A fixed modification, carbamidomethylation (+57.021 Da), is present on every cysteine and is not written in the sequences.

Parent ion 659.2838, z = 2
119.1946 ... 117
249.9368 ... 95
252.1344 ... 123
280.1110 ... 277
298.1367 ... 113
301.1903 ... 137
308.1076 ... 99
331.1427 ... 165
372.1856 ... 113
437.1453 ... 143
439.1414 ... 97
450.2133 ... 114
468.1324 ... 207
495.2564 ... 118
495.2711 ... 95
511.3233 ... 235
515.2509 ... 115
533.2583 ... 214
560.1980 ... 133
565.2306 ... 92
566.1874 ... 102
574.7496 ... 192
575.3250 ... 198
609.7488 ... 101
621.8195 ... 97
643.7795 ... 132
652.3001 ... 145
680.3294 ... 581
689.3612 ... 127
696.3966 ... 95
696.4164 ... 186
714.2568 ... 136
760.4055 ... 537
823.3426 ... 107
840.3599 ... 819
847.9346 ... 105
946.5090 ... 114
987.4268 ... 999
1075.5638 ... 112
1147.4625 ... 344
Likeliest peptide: VACFCFEEQK
P(correct): 99%
Mods: only the fixed ones
Molecular formula: C57H84N14O18S2
Calculated mass: 1316.5529 Da
Precursor error: +0.1 ppm
Bonds covered: 6 of 9
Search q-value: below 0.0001
Neutral mass: 1316.553 Da
Peak annotations: 987.4268 (y7), 840.3599 (y6), 680.3294 (y5), 1147.4625 (y8), 280.1110 (int CF-CO), 533.2583 (y4), 331.1427 (b3), 515.2509 (y4-H2O), 823.3426 (y6-NH3), 609.7488 (y9++), 308.1076 (int CF), 565.2306 (y8-H2O++)

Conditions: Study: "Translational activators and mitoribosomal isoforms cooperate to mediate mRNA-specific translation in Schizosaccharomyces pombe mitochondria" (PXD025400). The sample comes from Schizosaccharomyces pombe 927. The study identifies translational activators (Cbp7, Cbp8) and partners controlling Cytb and Cox1 synthesis in fission yeast mitochondria. cMyc-tagged Cbp7, Mrh5 and Ppr4 were immunoprecipitated from mitochondrial extracts, with an untagged wild type as control, and co-purifying proteins were identified by LC-MS/MS. Sample conditions: material: mitochondria; extract: anti-cMyc immunoprecipitate. Digested with trypsin. Acquisition instrument: timsTOF Pro.